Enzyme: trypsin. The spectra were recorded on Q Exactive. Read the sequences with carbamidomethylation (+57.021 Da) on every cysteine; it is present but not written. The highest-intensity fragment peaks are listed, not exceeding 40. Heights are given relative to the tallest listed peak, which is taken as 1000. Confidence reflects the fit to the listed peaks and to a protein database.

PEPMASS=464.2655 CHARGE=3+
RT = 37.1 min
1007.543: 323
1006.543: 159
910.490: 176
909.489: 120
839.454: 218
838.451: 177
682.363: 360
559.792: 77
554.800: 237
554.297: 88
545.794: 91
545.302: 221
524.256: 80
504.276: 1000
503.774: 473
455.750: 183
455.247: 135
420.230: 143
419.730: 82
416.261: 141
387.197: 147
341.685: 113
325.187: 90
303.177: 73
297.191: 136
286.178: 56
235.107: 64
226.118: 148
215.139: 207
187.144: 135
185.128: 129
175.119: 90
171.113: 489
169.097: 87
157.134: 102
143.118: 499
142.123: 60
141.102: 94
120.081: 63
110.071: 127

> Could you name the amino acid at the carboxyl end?
Arginine [R].

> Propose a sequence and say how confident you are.
VALTPAGVHELAGR (confidence 0.99)

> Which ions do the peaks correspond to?
immonium H 110.071; internal PA-CO 141.102; a2+ 143.118; internal AL-CO 157.134; internal PA 169.097; b2+ 171.113; y1+ 175.119; internal AL 185.128; internal LT-CO 187.144; internal LT 215.139; internal PAG 226.118; internal ALT 286.178; y3+ 303.177; internal PAGV 325.187; y6++ 341.685; y4+ 416.261; y8++ 419.730; y9++ 455.247; y10++ 503.774; y5+ 545.302; y11++ 554.297; y6+ 682.363; y8+ 838.451; y9+ 909.489; y10+ 1006.543

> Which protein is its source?
Alanine dehydrogenase (RAM_40805, A0A9R0P5D0), residues 16 to 29.

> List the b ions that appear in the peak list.
b2.